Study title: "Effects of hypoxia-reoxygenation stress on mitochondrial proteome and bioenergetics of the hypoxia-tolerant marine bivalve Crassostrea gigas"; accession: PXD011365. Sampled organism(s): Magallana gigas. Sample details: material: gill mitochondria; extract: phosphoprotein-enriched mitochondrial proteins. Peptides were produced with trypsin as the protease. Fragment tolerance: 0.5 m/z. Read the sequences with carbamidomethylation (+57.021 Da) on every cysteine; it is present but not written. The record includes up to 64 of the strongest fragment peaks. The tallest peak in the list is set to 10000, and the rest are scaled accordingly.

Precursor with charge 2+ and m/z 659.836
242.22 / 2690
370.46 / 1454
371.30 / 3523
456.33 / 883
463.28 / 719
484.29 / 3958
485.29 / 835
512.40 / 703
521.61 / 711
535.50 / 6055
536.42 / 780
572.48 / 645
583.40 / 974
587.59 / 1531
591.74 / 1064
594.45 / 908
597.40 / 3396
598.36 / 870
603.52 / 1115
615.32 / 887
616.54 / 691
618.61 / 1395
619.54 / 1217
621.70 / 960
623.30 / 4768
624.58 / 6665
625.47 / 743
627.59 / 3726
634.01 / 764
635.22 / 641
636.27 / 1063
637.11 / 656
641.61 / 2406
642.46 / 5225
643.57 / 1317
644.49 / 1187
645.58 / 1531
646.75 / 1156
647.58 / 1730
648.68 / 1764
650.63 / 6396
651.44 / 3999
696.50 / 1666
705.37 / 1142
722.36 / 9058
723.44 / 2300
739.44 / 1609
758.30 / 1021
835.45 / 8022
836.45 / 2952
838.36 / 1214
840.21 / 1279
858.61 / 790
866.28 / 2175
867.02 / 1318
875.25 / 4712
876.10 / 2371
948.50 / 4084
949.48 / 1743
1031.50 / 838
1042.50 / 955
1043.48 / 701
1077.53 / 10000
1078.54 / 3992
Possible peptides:
* IQEIIVCDGGSK	99%
Modifications: only the fixed ones | Intensity explained: 50% | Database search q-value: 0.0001 | Precursor neutral mass: 1317.657 Da | Residues whose order the peaks leave open: D8-K12
Peak identities: 242.22 -> b2, 371.30 -> b3, 456.33 -> a4, 463.28 -> y5, 484.29 -> b4, 485.29 -> b4+i, 597.40 -> b5, 598.36 -> b5+i, 603.52 -> y11^2, 623.30 -> y6, 650.63 -> parent-H2O^2, 696.50 -> b6, 705.37 -> y7-NH3, 722.36 -> y7, 723.44 -> y7+i, 835.45 -> y8, 836.45 -> y8+i, 948.50 -> y9, 949.48 -> y9+i, 1077.53 -> y10, 1078.54 -> y10+i